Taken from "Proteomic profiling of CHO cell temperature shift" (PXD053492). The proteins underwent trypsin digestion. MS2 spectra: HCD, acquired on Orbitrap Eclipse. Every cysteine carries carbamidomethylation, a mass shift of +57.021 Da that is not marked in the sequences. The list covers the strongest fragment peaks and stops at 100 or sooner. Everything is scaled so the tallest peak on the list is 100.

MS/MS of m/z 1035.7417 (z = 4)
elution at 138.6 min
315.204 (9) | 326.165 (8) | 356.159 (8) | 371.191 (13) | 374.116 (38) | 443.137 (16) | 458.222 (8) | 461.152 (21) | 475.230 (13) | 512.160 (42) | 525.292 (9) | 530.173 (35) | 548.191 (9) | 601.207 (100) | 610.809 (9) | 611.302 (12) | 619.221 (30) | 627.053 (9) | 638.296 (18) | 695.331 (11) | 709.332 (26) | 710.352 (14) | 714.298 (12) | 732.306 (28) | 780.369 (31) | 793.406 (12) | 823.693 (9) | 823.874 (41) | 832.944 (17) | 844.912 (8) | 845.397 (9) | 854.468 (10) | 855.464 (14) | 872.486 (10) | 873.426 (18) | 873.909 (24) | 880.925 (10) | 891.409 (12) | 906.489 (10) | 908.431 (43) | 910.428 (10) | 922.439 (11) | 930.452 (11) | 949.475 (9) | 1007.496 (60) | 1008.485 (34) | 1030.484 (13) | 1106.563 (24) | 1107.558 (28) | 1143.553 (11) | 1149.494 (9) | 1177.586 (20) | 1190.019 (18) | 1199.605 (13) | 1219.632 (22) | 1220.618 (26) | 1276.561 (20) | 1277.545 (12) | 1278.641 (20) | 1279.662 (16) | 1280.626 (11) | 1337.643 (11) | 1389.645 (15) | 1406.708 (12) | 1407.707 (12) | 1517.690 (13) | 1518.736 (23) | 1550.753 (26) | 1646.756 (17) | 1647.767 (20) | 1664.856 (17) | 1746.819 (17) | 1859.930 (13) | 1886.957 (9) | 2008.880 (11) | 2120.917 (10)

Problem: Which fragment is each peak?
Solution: 315.20 (y3) | 475.23 (y4) | 638.30 (y5) | 709.33 (y6) | 780.37 (y7) | 908.43 (y8) | 1007.50 (y9) | 1106.56 (y10) | 1177.59 (y11) | 1278.64 (y12) | 1406.71 (y14) | 1550.75 (y16) | 1337.64 (y37^3+) | 374.12 (b3) | 461.15 (b4) | 548.19 (b5) | 619.22 (b6) | 732.31 (b7) | 2120.92 (b18) | 1517.69 (b28^2+) | 891.41 (y8-17) | 1647.77 (y30-17^2+) | 443.14 (b4-18) | 530.17 (b5-18) | 601.21 (b6-18) | 714.30 (b7-18) | 371.19 (int(ELQ)) | 1107.56 (y10 isotope) | 1407.71 (y14 isotope)

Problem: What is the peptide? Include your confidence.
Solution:
1. [Acetyl]-SEDSSALPWSINRDDYELQEVIGSGATAVVQAAYCAPK (confidence 99%)

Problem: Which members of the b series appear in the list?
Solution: b3, b4, b5, b6, b7, b18 and b28.

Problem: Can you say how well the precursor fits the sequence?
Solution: We calculate m/z 1035.7430, so the error is -1.3 ppm.

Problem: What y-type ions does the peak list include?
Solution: y3, y4, y5, y6, y7, y8, y9, y10, y11, y12, y14, y16 and y37.